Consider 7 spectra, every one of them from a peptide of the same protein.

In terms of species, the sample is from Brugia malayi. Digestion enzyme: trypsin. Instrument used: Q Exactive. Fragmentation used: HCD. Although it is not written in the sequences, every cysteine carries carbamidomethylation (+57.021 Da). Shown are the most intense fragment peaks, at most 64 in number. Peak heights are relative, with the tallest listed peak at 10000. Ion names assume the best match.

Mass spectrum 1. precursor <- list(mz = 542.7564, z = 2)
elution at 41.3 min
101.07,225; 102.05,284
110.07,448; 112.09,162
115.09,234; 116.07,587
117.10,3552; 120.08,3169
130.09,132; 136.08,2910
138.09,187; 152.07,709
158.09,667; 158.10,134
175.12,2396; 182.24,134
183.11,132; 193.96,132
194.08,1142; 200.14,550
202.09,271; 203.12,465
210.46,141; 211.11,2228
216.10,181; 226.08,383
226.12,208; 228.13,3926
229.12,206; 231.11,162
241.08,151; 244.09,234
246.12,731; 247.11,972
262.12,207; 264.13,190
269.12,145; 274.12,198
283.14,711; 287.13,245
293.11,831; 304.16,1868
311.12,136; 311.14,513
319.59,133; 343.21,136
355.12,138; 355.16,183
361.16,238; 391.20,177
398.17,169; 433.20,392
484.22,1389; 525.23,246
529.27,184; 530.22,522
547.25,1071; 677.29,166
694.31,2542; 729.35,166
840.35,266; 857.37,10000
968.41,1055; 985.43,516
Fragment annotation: 101.07 (imm Q); 102.05 (imm E); 112.09 (imm R-NH3); 120.08 (imm F); 136.08 (imm Y); 158.09 (y1-NH3); 175.12 (y1); 200.14 (a2); 211.11 (b2-NH3); 216.10 (int. NE-CO); 226.08 (int. NE-H2O); 228.13 (b2); 244.09 (int. NE); 262.12 (int. FN); 283.14 (int. YF-CO); 287.13 (y2-NH3); 304.16 (y2); 311.14 (int. YF); 391.20 (b3); 433.20 (y3); 484.22 (y7-H2O^2+); 530.22 (y4-NH3); 547.25 (y4); 677.29 (y5-NH3); 694.31 (y5); 840.35 (y6-NH3); 857.37 (y6); 968.41 (y7-NH3); 985.43 (y7)
Interpretation: VQYFNEER, 99%

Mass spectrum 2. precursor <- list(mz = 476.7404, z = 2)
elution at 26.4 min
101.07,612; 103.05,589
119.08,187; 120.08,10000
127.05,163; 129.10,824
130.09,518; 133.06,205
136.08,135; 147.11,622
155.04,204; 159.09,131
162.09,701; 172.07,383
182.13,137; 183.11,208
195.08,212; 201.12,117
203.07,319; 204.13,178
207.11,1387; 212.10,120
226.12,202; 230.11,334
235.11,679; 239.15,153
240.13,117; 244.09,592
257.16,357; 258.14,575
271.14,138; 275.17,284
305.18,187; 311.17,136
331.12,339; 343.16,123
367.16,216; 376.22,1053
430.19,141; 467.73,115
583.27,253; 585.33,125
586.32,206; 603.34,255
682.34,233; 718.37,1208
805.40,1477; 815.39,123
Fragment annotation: 101.07 (imm Q); 120.08 (imm F); 129.10 (y1-H2O); 130.09 (y1-NH3); 147.11 (y1); 183.11 (int. VT-H2O); 201.12 (int. VT); 203.07 (int. SD); 207.11 (a2); 212.10 (int. TQ-H2O); 230.11 (int. TQ); 235.11 (b2); 244.09 (int. DQ); 257.16 (y2-H2O); 258.14 (y2-NH3); 275.17 (y2); 331.12 (int. SDQ); 343.16 (int. DQV); 376.22 (y3); 430.19 (int. SDQV); 467.73 (precursor-H2O^2+); 585.33 (y5-H2O); 586.32 (y5-NH3); 603.34 (y5); 718.37 (y6); 805.40 (y7)
Interpretation: FSDQVTQK, 99%

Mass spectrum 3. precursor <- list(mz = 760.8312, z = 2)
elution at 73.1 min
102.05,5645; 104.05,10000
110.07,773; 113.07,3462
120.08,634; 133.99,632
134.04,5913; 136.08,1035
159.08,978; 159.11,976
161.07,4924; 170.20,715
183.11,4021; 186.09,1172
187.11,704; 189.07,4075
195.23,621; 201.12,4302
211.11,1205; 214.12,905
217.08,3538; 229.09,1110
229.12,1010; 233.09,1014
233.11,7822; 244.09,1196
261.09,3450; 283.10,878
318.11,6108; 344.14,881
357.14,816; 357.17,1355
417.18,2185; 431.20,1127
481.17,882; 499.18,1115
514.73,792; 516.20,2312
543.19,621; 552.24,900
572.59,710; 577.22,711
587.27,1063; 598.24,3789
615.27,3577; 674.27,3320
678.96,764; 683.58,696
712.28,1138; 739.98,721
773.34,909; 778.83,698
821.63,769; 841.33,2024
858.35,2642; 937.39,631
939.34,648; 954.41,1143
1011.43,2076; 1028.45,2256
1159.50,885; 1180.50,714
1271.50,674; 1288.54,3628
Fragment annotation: 102.05 (imm E); 104.05 (imm M); 134.04 (y1); 161.07 (int. GM-CO); 186.09 (int. AN); 189.07 (int. GM); 201.12 (int. EV-CO); 211.11 (int. EV-H2O); 214.12 (int. NV); 217.08 (b2); 229.09 (int. NN); 229.12 (int. EV); 233.09 (int. ME-CO); 233.11 (y2); 244.09 (int. NE); 261.09 (int. ME); 318.11 (int. GME); 344.14 (y3-H2O); 357.17 (int. NEL); 417.18 (int. GMEV); 431.20 (int. ELGM); 499.18 (b5-NH3); 516.20 (b5); 587.27 (a6); 598.24 (b6-NH3); 615.27 (b6); 712.28 (b7-NH3); 841.33 (b8-NH3); 858.35 (b8); 954.41 (b9-NH3); 1011.43 (b10-NH3); 1028.45 (b10); 1159.50 (b11); 1271.50 (b12-NH3); 1288.54 (b12)
Interpretation: TDANNVNELGMEVD, 99%

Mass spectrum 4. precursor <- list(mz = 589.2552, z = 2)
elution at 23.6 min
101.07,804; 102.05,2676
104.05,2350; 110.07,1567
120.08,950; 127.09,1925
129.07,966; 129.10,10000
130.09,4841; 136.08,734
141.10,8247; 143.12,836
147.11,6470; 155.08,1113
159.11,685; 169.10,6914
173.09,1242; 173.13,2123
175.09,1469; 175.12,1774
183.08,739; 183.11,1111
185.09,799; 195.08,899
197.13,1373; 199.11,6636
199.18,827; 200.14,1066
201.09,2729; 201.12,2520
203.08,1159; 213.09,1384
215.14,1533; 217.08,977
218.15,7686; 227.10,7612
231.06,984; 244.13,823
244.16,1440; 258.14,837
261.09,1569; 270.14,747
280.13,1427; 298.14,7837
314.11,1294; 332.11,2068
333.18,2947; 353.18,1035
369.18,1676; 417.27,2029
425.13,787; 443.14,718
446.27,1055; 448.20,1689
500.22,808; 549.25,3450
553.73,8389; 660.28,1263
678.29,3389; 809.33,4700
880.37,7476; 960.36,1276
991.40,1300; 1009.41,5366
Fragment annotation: 102.05 (imm E); 104.05 (imm M); 129.10 (y1-H2O); 130.09 (y1-NH3); 141.10 (a2); 147.11 (y1); 169.10 (b2); 173.09 (int. EA-CO); 175.09 (int. AM-CO); 183.08 (int. EA-H2O); 199.11 (int. PE-CO); 200.14 (y2-H2O); 201.09 (int. EA); 201.12 (y2-NH3); 203.08 (int. AM); 217.08 (int. TD); 218.15 (y2); 227.10 (int. PE); 231.06 (int. DD); 261.09 (int. ME); 270.14 (a3); 280.13 (b3-H2O); 298.14 (b3); 332.11 (int. TDD); 333.18 (y3); 369.18 (b4); 448.20 (y4); 500.22 (b5); 549.25 (y5); 553.73 (y10^2+); 660.28 (y6-H2O); 678.29 (y6); 809.33 (y7); 880.37 (y8); 960.36 (b9); 991.40 (y9-H2O); 1009.41 (y9)
Interpretation: APEAMETDDAK, 99%

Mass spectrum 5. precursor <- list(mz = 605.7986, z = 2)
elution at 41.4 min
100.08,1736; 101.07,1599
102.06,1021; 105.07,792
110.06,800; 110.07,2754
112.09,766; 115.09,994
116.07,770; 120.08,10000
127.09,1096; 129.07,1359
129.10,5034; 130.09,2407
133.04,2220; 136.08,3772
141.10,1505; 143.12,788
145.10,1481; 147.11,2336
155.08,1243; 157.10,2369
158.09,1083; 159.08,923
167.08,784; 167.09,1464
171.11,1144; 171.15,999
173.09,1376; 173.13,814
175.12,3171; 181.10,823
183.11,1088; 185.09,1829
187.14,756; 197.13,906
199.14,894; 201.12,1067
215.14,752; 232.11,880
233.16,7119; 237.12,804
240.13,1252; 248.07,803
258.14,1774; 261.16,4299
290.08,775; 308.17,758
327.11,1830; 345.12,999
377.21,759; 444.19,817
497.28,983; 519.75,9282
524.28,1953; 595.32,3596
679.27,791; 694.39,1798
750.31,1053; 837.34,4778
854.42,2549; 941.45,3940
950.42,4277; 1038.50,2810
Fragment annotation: 112.09 (imm R-NH3); 120.08 (imm F); 133.04 (imm C(cam)); 145.10 (a2); 155.08 (b2-H2O); 158.09 (y1-NH3); 173.09 (b2); 175.12 (y1); 327.11 (int. PSC-H2O); 345.12 (int. PSC); 377.21 (y3); 444.19 (int. PSCV); 519.75 (y9^2+); 524.28 (y4); 595.32 (y5); 694.39 (y6); 854.42 (y7); 941.45 (y8); 1038.50 (y9)
Interpretation: ATPSCVAFTTR, 99%

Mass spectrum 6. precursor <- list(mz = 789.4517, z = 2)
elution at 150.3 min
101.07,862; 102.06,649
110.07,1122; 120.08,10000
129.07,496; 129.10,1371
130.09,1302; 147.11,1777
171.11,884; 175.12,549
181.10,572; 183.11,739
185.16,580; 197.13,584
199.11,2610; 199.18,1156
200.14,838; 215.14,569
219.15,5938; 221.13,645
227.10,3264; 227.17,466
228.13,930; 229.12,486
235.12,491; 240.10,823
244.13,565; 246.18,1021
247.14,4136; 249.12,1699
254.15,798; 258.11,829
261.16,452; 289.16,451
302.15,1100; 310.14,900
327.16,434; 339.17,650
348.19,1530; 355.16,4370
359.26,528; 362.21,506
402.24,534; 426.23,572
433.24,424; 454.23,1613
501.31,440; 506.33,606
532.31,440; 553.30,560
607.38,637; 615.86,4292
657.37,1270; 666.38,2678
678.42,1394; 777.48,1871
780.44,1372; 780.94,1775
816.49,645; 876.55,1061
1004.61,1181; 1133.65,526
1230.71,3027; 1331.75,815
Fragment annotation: 101.07 (imm Q); 102.06 (imm E); 120.08 (imm F); 129.10 (y1-H2O); 130.09 (y1-NH3); 147.11 (y1); 171.11 (int. VA); 181.10 (int. TP-H2O); 199.11 (int. TP); 200.14 (int. QV-CO); 219.15 (a2); 221.13 (int. FT-CO); 227.10 (int. PE); 228.13 (int. QV); 240.10 (int. EQ-H2O); 246.18 (y2); 247.14 (b2); 249.12 (int. FT); 258.11 (int. EQ); 261.16 (int. FL); 348.19 (b3); 355.16 (int. PEQ); 359.26 (y3); 362.21 (int. TFL); 433.24 (int. ATFL); 454.23 (int. PEQV); 506.33 (y4); 553.30 (int. PEQVV); 607.38 (y5); 615.86 (y11^2+); 657.37 (y12-H2O^2+); 666.38 (y12^2+); 678.42 (y6); 777.48 (y7); 780.44 (precursor-H2O^2+); 780.94 (precursor-H2O^2+ 13C); 876.55 (y8); 1004.61 (y9); 1133.65 (y10); 1230.71 (y11); 1331.75 (y12)
Interpretation: VFTPEQVVATFLVK, 99%

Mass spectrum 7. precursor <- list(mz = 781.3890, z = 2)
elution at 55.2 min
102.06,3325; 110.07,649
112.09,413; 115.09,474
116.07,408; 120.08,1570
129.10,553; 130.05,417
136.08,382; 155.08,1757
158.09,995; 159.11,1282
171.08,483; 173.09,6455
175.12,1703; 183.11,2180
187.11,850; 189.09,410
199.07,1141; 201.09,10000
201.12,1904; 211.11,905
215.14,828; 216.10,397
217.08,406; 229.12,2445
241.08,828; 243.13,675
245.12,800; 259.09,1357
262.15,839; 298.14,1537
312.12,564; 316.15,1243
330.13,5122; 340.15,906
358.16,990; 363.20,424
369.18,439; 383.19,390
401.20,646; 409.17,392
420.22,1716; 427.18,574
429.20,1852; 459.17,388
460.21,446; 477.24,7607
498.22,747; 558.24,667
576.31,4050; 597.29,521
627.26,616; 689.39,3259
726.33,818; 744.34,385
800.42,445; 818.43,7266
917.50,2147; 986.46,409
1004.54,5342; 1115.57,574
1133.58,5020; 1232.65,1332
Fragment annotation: 102.06 (imm E); 112.09 (imm R-NH3); 158.09 (y1-NH3); 159.11 (int. SV-CO); 171.08 (int. TS-H2O); 173.09 (a2); 175.12 (y1); 187.11 (int. SV); 189.09 (int. TS); 199.07 (int. ES-H2O); 201.09 (b2); 201.12 (int. EV-CO); 211.11 (int. EV-H2O); 215.14 (int. EL-CO); 216.10 (int. GGT); 217.08 (int. ES); 229.12 (int. EV); 241.08 (int. EE-H2O); 243.13 (int. EL); 245.12 (y2-NH3); 259.09 (int. EE); 262.15 (y2); 298.14 (int. VES-H2O); 312.12 (b3-H2O); 316.15 (int. VES); 330.13 (b3); 340.15 (int. EEV-H2O); 358.16 (int. EEV); 363.20 (y3); 401.20 (a4); 420.22 (y4); 429.20 (b4); 460.21 (y5-NH3); 477.24 (y5); 558.24 (b5); 576.31 (y6); 627.26 (b6-H2O); 689.39 (y7); 726.33 (b7-H2O); 744.34 (b7); 800.42 (y8-H2O); 818.43 (y8); 917.50 (y9); 986.46 (b9); 1004.54 (y10); 1115.57 (y11-H2O); 1133.58 (y11); 1232.65 (y12)
Interpretation: AEEVESVELVGGTSR, 99%

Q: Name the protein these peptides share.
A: BMA-HSP-110 (bma-hsp-110, A0A0K0IYH1).

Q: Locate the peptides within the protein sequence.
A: ATPSCVAFTTR (34-44), FSDQVTQK (75-82), VQYFNEER (103-110), VFTPEQVVATFLVK (111-124), AEEVESVELVGGTSR (334-348), APEAMETDDAK (515-525), TDANNVNELGMEVD (804-817).

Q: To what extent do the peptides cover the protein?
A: 10% of the sequence (81 out of 817 residues).